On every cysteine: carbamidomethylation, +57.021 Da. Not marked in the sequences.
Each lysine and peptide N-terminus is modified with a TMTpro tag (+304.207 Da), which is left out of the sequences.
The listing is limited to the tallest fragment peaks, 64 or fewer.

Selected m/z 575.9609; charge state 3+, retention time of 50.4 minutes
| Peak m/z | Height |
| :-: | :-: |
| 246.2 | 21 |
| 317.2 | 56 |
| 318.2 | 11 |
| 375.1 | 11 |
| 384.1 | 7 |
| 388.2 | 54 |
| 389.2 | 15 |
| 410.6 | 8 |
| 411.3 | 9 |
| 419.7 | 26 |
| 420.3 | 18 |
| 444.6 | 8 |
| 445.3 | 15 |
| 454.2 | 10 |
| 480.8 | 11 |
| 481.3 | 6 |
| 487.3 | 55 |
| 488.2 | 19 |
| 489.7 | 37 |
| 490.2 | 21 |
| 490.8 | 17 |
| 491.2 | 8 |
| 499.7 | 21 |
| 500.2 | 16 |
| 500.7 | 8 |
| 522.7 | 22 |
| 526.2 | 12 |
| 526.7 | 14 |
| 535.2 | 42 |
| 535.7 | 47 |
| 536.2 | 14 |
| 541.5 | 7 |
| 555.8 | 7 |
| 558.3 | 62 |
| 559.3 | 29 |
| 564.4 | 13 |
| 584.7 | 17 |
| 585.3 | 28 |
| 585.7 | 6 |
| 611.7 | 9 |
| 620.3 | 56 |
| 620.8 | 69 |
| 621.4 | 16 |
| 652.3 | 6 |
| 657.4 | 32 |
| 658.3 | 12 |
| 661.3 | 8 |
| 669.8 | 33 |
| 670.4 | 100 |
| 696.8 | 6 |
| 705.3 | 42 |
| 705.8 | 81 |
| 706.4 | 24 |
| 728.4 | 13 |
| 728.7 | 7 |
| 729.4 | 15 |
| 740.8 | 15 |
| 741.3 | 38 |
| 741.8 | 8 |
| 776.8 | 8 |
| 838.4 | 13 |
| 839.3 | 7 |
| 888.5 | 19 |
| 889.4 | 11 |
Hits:
* SCGTGACAVAVAAAR [99%]
Modified residues: only the fixed ones
Formula: C63[13C]7H121N21[15N]2O23S2
Precursor error: -0.8 ppm
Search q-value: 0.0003
Source protein: Diaminopimelate epimerase (dapF, A0ABY3WGH5)
Residues: 236-250
Measured neutral mass: 1724.861 Da
Stretches of unproven order: S1-G5, A14-R15
Fragment ions: 246.2 y2, 317.2 y3, 388.2 y4, 487.3 y5, 558.3 y6, 657.4 y7, 728.4 y8, 888.5 y9, 444.6 y9++, 384.1 b5++, 838.4 b6, 499.7 b7++, 535.7 b8++, 584.7 b9++, 620.3 b10++, 669.8 b11++, 705.8 b12++, 741.3 b13++, 526.2 b8-H2O++, 389.2 y4 M+1, 488.2 y5 M+1, 658.3 y7 M+1, 839.3 b6 M+1, 889.4 y9 M+1

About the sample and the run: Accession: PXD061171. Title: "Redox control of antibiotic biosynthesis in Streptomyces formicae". The sample comes from Streptomyces formicae. Conditions of this sample: material: whole-cell biomass; medium: SFM agar; time: 5 days growth. The digestion used trypsin. Fragment spectra were generated by CID and measured on Orbitrap Eclipse. The fragment scans are low resolution (about ±0.5 m/z).